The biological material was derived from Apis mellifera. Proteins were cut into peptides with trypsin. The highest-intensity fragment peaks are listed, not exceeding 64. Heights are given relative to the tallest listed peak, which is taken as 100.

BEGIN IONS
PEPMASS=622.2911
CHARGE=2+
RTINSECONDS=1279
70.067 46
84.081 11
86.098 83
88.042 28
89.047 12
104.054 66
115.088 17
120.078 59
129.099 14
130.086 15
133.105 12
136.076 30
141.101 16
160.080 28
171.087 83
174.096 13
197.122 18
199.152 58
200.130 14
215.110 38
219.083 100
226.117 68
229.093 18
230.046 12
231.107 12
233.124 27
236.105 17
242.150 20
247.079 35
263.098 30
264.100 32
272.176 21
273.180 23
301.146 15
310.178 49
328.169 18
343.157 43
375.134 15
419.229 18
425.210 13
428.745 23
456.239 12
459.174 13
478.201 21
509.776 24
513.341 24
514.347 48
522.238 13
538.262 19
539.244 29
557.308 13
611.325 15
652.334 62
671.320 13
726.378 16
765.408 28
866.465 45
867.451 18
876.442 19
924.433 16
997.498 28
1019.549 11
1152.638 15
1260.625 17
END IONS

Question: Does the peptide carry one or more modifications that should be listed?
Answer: The answer is no.

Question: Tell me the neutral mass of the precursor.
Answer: That works out to 1242.568 Da: (m/z − 1.00728) × 2.

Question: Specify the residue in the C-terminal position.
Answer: Lysine, i.e. K.

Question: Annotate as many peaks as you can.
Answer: y2 +YK = 310.178, y3 +D = 425.210, y4 +N = 539.244, y5 +I = 652.334, y6 +L = 765.408, y7 +T = 866.465, y8 +M = 997.498, b2 +DM = 247.079, y1-H2O = 129.099, y1-NH3 = 130.086, y4-NH3 = 522.238, a1 = 88.042, a2 = 219.083, internal IND = 343.157, imm K-NH3 = 84.081, imm L/I = 86.098, imm M = 104.054, imm Y = 136.076

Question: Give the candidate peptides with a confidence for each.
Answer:
1. DMMTLINDYK - 0.99